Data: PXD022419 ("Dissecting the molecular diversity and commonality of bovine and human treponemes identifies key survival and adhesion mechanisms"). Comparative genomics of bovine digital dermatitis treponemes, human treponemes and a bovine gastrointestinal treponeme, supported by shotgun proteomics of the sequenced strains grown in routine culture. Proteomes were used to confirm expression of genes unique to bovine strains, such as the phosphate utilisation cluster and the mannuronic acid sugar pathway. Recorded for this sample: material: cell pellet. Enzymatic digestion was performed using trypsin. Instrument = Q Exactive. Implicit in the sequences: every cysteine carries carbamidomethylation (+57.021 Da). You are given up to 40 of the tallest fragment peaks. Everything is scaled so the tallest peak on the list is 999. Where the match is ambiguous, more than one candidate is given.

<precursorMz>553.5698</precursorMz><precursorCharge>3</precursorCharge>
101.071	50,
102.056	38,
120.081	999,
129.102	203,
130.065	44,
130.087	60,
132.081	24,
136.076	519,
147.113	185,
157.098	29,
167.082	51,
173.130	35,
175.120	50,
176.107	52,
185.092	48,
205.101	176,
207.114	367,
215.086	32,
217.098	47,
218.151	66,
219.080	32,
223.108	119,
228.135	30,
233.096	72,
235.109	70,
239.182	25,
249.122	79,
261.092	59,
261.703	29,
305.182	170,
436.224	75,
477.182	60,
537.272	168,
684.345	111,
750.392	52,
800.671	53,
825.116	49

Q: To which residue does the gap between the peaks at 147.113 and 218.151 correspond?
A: For a gap of 71.038, the match is alanine (A), with residue mass 71.037.

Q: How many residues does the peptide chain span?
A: The peptide has 14 residues.

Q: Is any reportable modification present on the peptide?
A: No modifications to list.

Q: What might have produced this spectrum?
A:
1) EMFSYADMFTMSAK (high)

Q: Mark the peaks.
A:
- a1+, 102.056
- immonium F, 120.081
- y1-H2O+, 129.102
- y1-NH3+, 130.087
- immonium Y, 136.076
- y1+, 147.113
- FS-CO internal, 207.114
- FS-H2O internal, 217.098
- y2+, 218.151
- MS internal, 219.080
- a2+, 233.096
- FS internal, 235.109
- FT internal, 249.122
- b2+, 261.092
- y3+, 305.182
- y4+, 436.224
- b4-H2O+, 477.182
- y5+, 537.272
- y6+, 684.345

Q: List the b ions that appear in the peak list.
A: b2.